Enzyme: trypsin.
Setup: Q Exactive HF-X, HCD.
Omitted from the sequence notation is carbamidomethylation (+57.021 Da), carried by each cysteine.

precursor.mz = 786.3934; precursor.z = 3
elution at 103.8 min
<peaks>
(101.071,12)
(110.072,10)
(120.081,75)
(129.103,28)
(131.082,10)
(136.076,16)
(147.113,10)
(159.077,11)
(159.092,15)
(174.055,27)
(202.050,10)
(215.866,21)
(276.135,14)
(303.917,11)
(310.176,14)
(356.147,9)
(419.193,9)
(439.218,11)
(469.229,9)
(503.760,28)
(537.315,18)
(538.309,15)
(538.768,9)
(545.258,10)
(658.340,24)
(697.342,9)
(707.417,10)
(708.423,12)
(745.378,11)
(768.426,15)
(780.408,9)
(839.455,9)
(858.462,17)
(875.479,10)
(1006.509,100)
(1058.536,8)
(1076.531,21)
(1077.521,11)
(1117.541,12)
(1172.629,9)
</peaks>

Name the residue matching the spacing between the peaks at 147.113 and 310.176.
Gap: 163.063 | Match: tyrosine (Y) | Residue mass: 163.063

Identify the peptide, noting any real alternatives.
SAEKEISLW(+31.99)FQPEELVEYK
Chance of being right: 0.90

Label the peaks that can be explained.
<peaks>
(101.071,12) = imm(Q)
(110.072,10) = n/a
(120.081,75) = imm(F)
(129.103,28) = y1-H2O
(131.082,10) = a2
(136.076,16) = imm(Y)
(147.113,10) = y1
(159.077,11) = b2
(159.092,15) = imm(W)
(174.055,27) = n/a
(202.050,10) = n/a
(215.866,21) = n/a
(276.135,14) = internal-FQ
(303.917,11) = n/a
(310.176,14) = y2
(356.147,9) = internal-PEE
(419.193,9) = internal-SLW(+31.99)
(439.218,11) = y3
(469.229,9) = internal-PEEL
(503.760,28) = y8++
(537.315,18) = n/a
(538.309,15) = n/a
(538.768,9) = b9++
(545.258,10) = b5
(658.340,24) = b6
(697.342,9) = internal-PEELVE
(707.417,10) = n/a
(708.423,12) = n/a
(745.378,11) = b7
(768.426,15) = n/a
(780.408,9) = y6
(839.455,9) = n/a
(858.462,17) = b8
(875.479,10) = n/a
(1006.509,100) = y8
(1058.536,8) = b9-H2O
(1076.531,21) = b9
(1077.521,11) = n/a
(1117.541,12) = y9-NH3
(1172.629,9) = n/a
</peaks>